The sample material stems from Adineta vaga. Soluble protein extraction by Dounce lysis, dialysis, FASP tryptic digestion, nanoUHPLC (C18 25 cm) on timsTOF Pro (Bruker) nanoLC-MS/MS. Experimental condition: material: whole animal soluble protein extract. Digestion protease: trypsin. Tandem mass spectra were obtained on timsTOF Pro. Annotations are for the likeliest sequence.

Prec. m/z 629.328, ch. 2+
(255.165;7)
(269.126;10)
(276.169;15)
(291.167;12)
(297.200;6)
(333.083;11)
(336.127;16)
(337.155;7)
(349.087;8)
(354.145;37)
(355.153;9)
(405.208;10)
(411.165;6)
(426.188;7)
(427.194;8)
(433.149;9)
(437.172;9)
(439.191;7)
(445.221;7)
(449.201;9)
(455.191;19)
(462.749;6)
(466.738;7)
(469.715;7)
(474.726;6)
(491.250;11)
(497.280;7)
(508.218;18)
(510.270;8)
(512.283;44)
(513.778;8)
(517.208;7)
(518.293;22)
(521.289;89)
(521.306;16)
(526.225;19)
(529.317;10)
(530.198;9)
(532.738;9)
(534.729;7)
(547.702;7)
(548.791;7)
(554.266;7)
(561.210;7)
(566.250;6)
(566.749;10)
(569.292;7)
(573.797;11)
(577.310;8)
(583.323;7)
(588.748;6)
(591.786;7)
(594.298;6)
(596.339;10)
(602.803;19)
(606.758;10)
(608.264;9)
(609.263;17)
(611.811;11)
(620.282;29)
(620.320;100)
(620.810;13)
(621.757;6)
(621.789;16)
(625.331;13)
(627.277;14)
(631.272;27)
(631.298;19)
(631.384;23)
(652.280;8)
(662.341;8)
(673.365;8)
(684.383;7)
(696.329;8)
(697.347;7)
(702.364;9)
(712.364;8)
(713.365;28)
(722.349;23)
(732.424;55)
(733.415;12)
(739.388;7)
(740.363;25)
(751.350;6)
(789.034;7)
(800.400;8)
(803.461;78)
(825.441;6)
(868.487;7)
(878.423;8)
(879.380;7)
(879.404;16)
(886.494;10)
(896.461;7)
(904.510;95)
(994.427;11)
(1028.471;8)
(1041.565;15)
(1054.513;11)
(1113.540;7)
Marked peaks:
291.17 y(3)
336.13 b(3)-H2O
354.15 b(3)
427.19 a(4)
437.17 b(4)-H2O
439.19 int. EHTA
455.19 b(4)
508.22 b(5)-H2O
512.28 y(10)-H2O 2+
518.29 y(5)
521.29 y(10) 2+
526.23 b(5)
609.26 b(6)-H2O
620.32 precursor-H2O 2+
620.81 precursor-NH3 2+
627.28 b(6)
631.38 y(6)
712.36 a(7)
722.35 b(7)-H2O
732.42 y(7)
740.36 b(7)
803.46 y(8)
886.49 y(9)-H2O
904.51 y(9)
1041.57 y(10)
1054.51 b(10)
Candidate peptides:
1. SEHTATLVQSGK - tentative, 45%
2. SEHTATVLQSGK - speculative, 30%